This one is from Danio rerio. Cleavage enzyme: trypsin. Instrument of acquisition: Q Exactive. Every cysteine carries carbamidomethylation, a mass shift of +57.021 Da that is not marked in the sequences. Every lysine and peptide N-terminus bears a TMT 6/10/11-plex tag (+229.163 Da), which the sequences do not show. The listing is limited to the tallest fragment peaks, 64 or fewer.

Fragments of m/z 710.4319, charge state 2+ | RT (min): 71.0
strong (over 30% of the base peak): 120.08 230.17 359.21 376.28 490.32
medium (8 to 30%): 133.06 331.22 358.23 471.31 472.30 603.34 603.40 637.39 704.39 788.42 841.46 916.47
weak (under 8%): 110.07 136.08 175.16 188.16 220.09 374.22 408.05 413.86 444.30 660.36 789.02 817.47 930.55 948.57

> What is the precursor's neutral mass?
Evaluating 2 × (m/z − 1.00728) gives 1418.849 Da.

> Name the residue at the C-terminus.
Lysine [K].

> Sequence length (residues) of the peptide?
Peptide length = 8 residues.

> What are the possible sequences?
ELMTILNK (prob. 0.99)

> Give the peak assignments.
230.17 (intact tag), 359.21 (b1), 490.32 (y2), 376.28 (y1), 704.39 (b4), 472.30 (b2), 603.40 (y3), 603.34 (b3), 331.22 (a1), 444.30 (a2), 817.47 (b5), 948.57 (y6), 930.55 (b6)